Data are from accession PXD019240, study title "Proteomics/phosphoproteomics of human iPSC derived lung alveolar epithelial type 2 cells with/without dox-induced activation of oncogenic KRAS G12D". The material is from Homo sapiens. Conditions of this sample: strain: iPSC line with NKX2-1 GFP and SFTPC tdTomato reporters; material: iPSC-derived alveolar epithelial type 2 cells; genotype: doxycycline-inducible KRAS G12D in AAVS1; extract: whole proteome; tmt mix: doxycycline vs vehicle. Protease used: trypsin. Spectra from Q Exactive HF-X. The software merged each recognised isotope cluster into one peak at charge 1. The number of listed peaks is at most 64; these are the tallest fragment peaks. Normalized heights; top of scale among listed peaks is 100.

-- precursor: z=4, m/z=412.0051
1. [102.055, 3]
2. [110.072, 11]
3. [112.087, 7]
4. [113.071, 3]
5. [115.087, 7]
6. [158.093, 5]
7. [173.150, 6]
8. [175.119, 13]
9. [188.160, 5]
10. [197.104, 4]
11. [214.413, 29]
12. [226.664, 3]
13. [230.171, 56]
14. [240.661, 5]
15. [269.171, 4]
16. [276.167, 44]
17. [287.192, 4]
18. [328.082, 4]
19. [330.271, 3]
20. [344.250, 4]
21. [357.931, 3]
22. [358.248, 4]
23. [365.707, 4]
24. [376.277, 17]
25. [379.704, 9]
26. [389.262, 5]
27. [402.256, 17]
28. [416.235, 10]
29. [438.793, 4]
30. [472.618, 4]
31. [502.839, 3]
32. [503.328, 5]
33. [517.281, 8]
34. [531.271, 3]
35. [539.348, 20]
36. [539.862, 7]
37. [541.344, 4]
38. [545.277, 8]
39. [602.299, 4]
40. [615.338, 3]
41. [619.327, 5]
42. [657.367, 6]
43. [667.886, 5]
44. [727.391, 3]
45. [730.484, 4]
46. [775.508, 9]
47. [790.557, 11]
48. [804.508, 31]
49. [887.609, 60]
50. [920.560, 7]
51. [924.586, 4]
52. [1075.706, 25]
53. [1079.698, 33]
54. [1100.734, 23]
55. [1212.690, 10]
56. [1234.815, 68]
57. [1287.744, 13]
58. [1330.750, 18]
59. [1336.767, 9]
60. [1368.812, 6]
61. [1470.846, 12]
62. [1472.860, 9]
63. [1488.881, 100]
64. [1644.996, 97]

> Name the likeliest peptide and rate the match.
[TMT6plex]-GEEGRPGK[TMT6plex]K[TMT6plex] (confident)

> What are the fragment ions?
1644.996	precursor
887.609	y4
230.171	whole tag
1100.734	y6
376.277	y1
790.557	y3
416.235	b2
379.704	b5++
517.281	a3
545.277	b3
112.087	R-NH3 immonium
287.192	b1
602.299	b4
102.055	E immonium